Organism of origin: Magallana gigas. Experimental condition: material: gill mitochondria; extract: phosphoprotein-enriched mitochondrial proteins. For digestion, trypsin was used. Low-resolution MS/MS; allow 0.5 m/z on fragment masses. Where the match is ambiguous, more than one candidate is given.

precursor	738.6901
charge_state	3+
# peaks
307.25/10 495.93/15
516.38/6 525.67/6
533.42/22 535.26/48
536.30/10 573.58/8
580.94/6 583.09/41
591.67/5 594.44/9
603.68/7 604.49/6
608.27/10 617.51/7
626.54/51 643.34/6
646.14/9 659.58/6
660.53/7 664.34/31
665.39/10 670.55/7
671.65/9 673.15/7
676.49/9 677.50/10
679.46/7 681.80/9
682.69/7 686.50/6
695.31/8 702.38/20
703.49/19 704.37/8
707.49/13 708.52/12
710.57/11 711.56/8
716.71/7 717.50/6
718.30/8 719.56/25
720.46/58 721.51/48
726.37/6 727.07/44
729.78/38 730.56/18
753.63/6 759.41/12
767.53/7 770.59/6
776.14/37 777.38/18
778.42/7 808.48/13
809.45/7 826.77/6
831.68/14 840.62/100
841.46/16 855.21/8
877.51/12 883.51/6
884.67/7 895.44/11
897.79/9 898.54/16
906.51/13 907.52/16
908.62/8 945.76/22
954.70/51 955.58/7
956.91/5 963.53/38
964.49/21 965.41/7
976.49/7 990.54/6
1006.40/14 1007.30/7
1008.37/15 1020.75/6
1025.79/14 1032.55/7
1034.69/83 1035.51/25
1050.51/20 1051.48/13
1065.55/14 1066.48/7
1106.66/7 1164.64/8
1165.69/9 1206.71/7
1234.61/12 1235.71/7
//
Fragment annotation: [(307.25, "y2"), (533.42, "b10²⁺"), (535.26, "y4"), (536.30, "y4+i"), (583.09, "b11²⁺"), (608.27, "b5"), (626.54, "b12²⁺"), (660.53, "y12²⁺"), (664.34, "y5"), (665.39, "y5+i"), (679.46, "b6"), (710.57, "b14-H2O²⁺"), (719.56, "b14²⁺"), (759.41, "y6-H2O or y14-H2O²⁺"), (776.14, "b15²⁺"), (777.38, "y6"), (778.42, "y6+i"), (808.48, "b7"), (809.45, "b7+i"), (840.62, "b16²⁺"), (877.51, "b8-H2O"), (895.44, "b8"), (906.51, "y7"), (954.70, "b18²⁺"), (963.53, "y8"), (964.49, "y8+i"), (990.54, "b9-H2O"), (1008.37, "b9"), (1032.55, "y9-H2O"), (1034.69, "b19²⁺"), (1050.51, "y9"), (1051.48, "y9+i"), (1065.55, "b10"), (1066.48, "b10+i"), (1164.64, "b11"), (1206.71, "y11")]
Candidate: HLEDLAESLGVSGELEDLC(cam)K
Assignment confidence: firm
Modified residues: carbamidomethylation on C19 | Elemental formula: C93H152N24O36S | Precursor mass error: -1.7 ppm | Intensity explained: 51% | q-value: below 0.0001 | Neutral mass: 2213.048 Da | Order taken from the database: H1-L5, D17-L18